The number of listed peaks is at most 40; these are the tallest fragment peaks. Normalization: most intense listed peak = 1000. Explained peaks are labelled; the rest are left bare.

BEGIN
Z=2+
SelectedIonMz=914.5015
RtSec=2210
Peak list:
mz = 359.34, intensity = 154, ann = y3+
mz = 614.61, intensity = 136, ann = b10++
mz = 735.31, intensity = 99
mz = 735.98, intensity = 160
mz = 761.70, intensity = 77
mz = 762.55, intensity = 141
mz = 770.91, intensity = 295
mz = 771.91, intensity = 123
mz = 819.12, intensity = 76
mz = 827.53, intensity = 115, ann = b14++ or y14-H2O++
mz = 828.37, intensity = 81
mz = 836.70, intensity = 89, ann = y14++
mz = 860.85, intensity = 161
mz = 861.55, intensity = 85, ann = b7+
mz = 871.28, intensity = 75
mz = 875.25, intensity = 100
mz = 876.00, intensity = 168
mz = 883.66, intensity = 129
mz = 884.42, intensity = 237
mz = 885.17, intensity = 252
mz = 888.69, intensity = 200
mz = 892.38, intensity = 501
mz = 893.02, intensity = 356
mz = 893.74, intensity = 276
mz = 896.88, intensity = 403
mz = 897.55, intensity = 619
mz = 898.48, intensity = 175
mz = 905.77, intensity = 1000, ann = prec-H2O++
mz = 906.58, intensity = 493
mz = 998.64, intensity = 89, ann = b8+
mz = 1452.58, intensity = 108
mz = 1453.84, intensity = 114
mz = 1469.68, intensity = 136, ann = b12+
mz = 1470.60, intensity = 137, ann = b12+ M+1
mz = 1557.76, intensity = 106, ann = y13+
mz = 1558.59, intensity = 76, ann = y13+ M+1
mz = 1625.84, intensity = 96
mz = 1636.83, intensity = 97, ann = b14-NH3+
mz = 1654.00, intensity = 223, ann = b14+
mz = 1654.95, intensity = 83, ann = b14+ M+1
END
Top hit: RNTIQFTHTQIEAIR
ID confidence: 0.99
Other possibilities: none in contention
Mods: none; Chemical formula: C79H130N26O24; Monoisotopic mass: 1826.9751 Da; Mass error: +7.3 ppm; Matched intensity: 31%; Bonds covered: 7 of 14; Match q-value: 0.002; Source protein: RNA helicase aquarius (AQR, O60306); Residues: 797-811; Order not shown by the fragments: T3-T7, T9-Q10, I11-E12, A13-I14

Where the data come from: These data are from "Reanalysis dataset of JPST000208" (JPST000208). The sample is from Homo sapiens. The sample: material: cultured cells; health: colorectal cancer; mixed cell lines: SW480 (non-metastatic) and SW620 (metastatic). Cleavage enzyme: trypsin. The spectra were recorded on LTQ Orbitrap Velos. Low-resolution MS/MS; allow 0.5 m/z on fragment masses.